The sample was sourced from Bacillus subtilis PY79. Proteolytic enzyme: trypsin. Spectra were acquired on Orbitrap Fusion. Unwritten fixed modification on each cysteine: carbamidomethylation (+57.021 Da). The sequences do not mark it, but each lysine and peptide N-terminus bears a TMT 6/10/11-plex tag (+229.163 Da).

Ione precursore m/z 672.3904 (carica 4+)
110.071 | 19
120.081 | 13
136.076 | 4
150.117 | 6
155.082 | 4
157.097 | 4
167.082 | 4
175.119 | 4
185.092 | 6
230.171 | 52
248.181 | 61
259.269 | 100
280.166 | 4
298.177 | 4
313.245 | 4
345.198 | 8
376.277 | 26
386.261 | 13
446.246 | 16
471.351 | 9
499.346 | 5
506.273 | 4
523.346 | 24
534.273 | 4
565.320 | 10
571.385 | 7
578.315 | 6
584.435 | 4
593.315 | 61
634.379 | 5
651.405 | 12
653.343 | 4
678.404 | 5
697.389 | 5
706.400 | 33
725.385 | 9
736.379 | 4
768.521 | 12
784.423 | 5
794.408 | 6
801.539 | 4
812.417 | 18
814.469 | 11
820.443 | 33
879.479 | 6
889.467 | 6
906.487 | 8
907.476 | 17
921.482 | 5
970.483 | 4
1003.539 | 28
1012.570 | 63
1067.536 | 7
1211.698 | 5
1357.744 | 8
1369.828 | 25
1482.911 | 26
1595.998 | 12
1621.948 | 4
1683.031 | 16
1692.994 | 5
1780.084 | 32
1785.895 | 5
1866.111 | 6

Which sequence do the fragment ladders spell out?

The precursor, m/z 672.3904 with charge state 4+, has neutral mass 2685.532 Da.

y series | from C-terminus | start H2O + H+ (19.018):
y1 376.277: +357.259 = K(+229.16)
y2 523.346: +147.069 = F
y3 651.405: +128.059 = Q
y4 814.469: +163.064 = Y
y6 1012.570: +198.101 = perhaps P + T (order unknown)
y7 1369.828: +357.258 = K(+229.16)
y8 1482.911: +113.083 = L/I
y9 1595.998: +113.087 = L/I
y10 1683.031: +87.033 = S
y11 1780.084: +97.053 = P
Step from the final y ion to the whole peptide (MH+): 906.46 = unidentified residues

b ions in order from the N-terminus, measured from a proton (1.007):
b1 345.198: +344.191 = possibly D, after taking off the terminal +229.16
b2 446.246: +101.048 = T
b3 593.315: +147.069 = F
b4 706.400: +113.085 = L/I
b5 820.443: +114.043 = N
b6 907.476: +87.033 = S

Sequence with mass gaps: [344.191]TFLNSPSLLK[198.101]YQFK. L = Leu or Ile.

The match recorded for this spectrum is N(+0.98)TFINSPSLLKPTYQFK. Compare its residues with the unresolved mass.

(+229.16)-N(+0.98) weighs 344.190, for the gap of 344.191.
PT weighs 198.100, for the gap of 198.101.
Total: 2685.535 Da calculated, 2685.532 Da from the precursor.

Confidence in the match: 99%
Peaks accounted for: 1012.570 y6; 593.315 b3; 230.171 tag ion; 820.443 b5; 706.400 b4; 1780.084 y11; 1482.911 y8; 376.277 y1; 1369.828 y7; 523.346 y2; 907.476 b6; 1683.031 y10; 446.246 b2; 120.081 immonium F; 651.405 y3; 1595.998 y9; 768.521 int. PSLLK; 814.469 y4; 565.320 a3; 471.351 int. LK; 345.198 b1; 185.092 int. SP; 889.467 b6-H2O; 879.479 a6; 634.379 y3-NH3; 678.404 a4; 136.076 immonium Y; 298.177 int. PSL; 584.435 int. LLK; 157.097 int. SP-CO; 280.166 int. PSL-H2O; 167.082 int. SP-H2O